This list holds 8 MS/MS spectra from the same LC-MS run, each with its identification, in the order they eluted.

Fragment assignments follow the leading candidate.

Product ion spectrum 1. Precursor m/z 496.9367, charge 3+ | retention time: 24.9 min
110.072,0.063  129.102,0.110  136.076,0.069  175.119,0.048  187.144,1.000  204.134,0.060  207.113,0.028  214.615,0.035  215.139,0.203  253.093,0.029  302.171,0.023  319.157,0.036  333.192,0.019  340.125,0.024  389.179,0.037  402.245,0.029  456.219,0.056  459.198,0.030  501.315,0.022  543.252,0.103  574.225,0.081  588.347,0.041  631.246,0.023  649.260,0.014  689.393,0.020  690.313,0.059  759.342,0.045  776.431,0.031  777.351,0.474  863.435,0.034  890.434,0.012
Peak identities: 175.119 [y1], 402.245 [y3], 501.315 [y4], 588.347 [y5], 689.393 [y6], 776.431 [y7], 890.434 [y8-17]
Match: RKAPEMSTSVVQR
Probability: 90%

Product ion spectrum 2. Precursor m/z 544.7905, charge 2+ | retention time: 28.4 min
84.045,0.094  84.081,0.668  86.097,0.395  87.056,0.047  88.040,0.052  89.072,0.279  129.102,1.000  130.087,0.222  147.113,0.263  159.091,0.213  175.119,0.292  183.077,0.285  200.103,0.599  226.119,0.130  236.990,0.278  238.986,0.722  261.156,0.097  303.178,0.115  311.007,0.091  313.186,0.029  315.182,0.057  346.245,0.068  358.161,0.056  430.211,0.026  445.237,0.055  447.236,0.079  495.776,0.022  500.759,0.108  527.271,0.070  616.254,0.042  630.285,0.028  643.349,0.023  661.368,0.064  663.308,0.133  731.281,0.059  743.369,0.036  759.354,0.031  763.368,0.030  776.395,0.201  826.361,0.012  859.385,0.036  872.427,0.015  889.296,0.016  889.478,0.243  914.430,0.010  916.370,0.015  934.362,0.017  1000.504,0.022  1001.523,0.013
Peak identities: 84.045 [immonium E-18], 84.081 [immonium K-17], 86.097 [immonium L/I], 88.040 [immonium D], 129.102 [y1-18], 130.087 [y1-17], 147.113 [y1], 159.091 [immonium W], 183.077 [b2-17], 200.103 [b2], 313.186 [b3], 346.245 [y3], 358.161 [internal-LDE], 500.759 [y8-17^2], 661.368 [y5], 776.395 [y6], 889.478 [y7], 1000.504 [y8-17]
Match: AQLDEWKAK
Probability: 99%

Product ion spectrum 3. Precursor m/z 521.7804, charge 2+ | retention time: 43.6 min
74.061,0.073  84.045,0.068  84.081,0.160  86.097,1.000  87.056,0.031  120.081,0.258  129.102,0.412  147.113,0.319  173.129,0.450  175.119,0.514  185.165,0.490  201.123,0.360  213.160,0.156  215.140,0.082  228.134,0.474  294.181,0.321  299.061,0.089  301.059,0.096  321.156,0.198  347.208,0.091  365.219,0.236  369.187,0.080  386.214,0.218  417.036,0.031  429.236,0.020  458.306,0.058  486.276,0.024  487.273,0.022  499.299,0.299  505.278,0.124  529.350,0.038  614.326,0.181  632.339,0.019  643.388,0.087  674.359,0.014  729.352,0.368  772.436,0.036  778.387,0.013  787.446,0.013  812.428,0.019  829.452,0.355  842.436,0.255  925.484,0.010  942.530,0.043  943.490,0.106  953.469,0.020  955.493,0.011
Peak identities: 74.061 [immonium T], 86.097 [immonium L/I], 87.056 [immonium N], 173.129 [a2], 175.119 [y1], 201.123 [b2], 215.140 [internal-TI], 369.187 [y3-17], 386.214 [y3], 429.236 [b4], 499.299 [y4], 614.326 [y5], 729.352 [y6], 842.436 [y7], 943.490 [y8]
Match: VTIDDLPNR
Probability: 99%
Likely co-fragmented peptide: VLGENAIAVR [z=2] - 213.160 [b2], 458.306 [y4], 529.350 [y5], 643.388 [y6], 772.436 [y7], 829.452 [y8]

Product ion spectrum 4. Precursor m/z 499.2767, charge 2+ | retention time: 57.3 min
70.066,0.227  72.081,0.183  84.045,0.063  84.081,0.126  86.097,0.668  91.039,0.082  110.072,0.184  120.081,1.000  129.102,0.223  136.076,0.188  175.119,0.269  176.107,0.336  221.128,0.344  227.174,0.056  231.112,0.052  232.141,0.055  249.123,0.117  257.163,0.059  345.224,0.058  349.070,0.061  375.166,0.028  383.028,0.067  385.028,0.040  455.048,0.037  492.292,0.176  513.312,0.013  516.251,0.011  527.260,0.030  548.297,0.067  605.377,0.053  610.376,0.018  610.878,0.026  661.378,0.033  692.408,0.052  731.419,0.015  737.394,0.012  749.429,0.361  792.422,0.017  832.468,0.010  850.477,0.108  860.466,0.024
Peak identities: 86.097 [immonium L/I], 120.081 [immonium F], 175.119 [y1], 221.128 [a2], 231.112 [b2-18], 232.141 [y2], 249.123 [b2], 345.224 [y3], 375.166 [b4-18], 492.292 [y4], 605.377 [y5], 692.408 [y6], 731.419 [y7-18], 749.429 [y7], 832.468 [y8-18], 850.477 [y8]
Match: FTGSIFIGR
Probability: 99%

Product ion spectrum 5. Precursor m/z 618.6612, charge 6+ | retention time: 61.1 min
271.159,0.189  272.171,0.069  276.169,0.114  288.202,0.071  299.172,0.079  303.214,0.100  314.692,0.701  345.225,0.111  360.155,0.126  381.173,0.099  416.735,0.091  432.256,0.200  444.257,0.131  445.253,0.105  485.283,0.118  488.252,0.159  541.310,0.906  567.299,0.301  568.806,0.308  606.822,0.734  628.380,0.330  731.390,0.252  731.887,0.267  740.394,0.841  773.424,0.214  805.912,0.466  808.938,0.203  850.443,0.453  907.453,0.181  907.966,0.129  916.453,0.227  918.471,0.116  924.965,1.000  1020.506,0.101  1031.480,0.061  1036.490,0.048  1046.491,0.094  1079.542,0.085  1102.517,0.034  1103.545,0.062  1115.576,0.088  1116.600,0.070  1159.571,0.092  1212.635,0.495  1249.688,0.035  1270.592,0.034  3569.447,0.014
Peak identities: 271.159 [y5^2], 276.169 [y2], 299.172 [internal-ALN], 360.155 [internal-PDF], 416.735 [y7^2], 444.257 [y4], 488.252 [internal-PDFK], 541.310 [y5], 567.299 [y15^3], 568.806 [b9^2], 606.822 [y11^2], 731.390 [b12-18^2], 731.887 [b12-17^2], 740.394 [b12^2], 805.912 [b13^2], 850.443 [y15^2], 1115.576 [y10], 1212.635 [y11], 1249.688 [b10]
Match: KLEEERHTLITEMVALNPDFKPPADYKPPATR
Probability: 90%

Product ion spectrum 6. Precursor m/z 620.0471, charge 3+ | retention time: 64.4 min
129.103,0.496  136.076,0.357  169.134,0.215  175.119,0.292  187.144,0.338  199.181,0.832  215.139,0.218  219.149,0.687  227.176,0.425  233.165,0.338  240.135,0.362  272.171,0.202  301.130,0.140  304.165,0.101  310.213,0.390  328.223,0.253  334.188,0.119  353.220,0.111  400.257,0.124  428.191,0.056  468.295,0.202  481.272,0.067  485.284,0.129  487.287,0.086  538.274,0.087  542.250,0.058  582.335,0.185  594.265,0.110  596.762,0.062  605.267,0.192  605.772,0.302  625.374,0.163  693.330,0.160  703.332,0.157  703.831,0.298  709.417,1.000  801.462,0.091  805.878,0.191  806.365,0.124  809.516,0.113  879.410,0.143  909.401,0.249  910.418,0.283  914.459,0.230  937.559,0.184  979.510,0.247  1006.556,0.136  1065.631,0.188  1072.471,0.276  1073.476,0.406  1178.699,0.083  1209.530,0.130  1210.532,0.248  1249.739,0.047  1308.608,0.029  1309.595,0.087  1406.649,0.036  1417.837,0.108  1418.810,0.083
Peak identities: 175.119 [y1], 199.181 [a2], 227.176 [b2], 240.135 [internal-PAA], 272.171 [y2], 310.213 [b3-18], 328.223 [b3], 353.220 [internal-IPAA], 468.295 [y4], 582.335 [y5], 625.374 [y11^2], 709.417 [y13^2], 937.559 [y8], 1178.699 [y10], 1249.739 [y11], 1417.837 [y13]
Match: IITIPAALQQVKNPVPR
Probability: 99%
Likely co-fragmented peptide: VFGFPVHYTDVSNMSR [z=3] - 304.165 [b3], 594.265 [y5], 1072.471 [y9], 1209.530 [y10], 1308.608 [y11]

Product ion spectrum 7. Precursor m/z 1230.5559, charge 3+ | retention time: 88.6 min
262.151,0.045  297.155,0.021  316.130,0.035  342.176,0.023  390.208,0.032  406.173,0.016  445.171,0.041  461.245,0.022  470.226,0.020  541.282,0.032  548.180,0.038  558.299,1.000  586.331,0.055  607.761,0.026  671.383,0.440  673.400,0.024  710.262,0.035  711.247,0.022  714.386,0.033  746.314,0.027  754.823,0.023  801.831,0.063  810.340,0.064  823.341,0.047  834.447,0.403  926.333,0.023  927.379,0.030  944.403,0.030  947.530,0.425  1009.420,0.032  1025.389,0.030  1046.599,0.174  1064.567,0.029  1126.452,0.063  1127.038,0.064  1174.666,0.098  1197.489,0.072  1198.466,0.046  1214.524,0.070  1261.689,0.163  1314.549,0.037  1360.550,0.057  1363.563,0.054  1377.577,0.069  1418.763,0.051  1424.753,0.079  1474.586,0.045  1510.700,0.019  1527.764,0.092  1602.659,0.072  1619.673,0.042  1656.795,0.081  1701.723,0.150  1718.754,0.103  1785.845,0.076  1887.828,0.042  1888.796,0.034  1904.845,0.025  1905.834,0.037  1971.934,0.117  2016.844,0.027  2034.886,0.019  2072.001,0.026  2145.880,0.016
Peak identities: 262.151 [y2], 297.155 [internal-PAQ], 316.130 [internal-WE], 342.176 [internal-NQV], 390.208 [y3], 406.173 [internal-YNQ], 445.171 [internal-WEE], 461.245 [y4], 548.180 [internal-WEEC], 558.299 [y5], 607.761 [b12^2], 671.383 [y6], 710.262 [b7-17], 746.314 [b14^2], 801.831 [b15-17^2], 810.340 [b15^2], 823.341 [b8-17], 834.447 [y7], 944.403 [b17-17^2], 947.530 [y8], 1046.599 [y9], 1126.452 [b11-17], 1174.666 [y10], 1197.489 [b12-17], 1214.524 [b12], 1261.689 [y11], 1360.550 [b13-17], 1363.563 [b24-17^2], 1377.577 [b13], 1424.753 [y12], 1474.586 [b14-17], 1527.764 [y13], 1602.659 [b15-17], 1619.673 [b15], 1656.795 [y14], 1701.723 [b16-17], 1718.754 [b16], 1785.845 [y15], 1971.934 [y16], 2016.844 [b18-17], 2145.880 [b19-17]
Match: QGMSHGELSSEAYNQVWEECYSQVLYLPAQSR
Probability: 99%

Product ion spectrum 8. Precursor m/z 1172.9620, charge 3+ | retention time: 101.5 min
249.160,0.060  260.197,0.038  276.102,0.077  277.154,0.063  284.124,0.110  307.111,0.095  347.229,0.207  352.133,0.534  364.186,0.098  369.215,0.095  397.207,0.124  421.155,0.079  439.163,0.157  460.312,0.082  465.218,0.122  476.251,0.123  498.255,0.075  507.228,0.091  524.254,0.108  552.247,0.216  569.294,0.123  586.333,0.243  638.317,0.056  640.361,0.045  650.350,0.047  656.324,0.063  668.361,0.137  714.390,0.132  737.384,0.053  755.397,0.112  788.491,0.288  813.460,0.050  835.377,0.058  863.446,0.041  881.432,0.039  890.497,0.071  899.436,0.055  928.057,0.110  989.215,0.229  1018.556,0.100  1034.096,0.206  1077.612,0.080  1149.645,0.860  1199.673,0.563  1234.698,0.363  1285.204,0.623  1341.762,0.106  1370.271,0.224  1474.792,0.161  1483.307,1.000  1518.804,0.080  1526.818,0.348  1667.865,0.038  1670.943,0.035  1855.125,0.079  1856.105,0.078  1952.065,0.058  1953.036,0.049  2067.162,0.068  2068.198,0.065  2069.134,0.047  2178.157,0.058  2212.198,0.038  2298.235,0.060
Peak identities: 249.160 [internal-YL-28], 260.197 [y2], 277.154 [internal-YL], 284.124 [internal-PEG], 347.229 [y3], 352.133 [b3], 364.186 [internal-YLS], 397.207 [internal-PEGL], 460.312 [y4], 465.218 [b4], 498.255 [internal-PEGLT], 524.254 [a5], 552.247 [b5], 569.294 [internal-PEGLTA], 788.491 [y7], 835.377 [b8], 928.057 [y17^2], 1034.096 [y19^2], 1077.612 [y20^2], 1149.645 [y22^2], 1234.698 [y24^2], 1285.204 [y25^2], 1341.762 [y26^2], 1370.271 [y27^2], 1474.792 [y29-17^2], 1483.307 [y29^2], 1526.818 [y30^2], 1855.125 [y17], 2067.162 [y19], 2298.235 [y22]
Match: GMYLSPEGLTAVSGSPDLANLTLRGLDSQLISLK
Probability: 90%

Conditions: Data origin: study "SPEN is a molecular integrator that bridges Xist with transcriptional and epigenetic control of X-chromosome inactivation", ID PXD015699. The analysed material came from Mus musculus. The sample: material: nuclear extract; extract: GFP-trap immunoprecipitate. Cleavage enzyme: trypsin. Fragmentation was carried out by HCD, with Q Exactive HF-X as the instrument.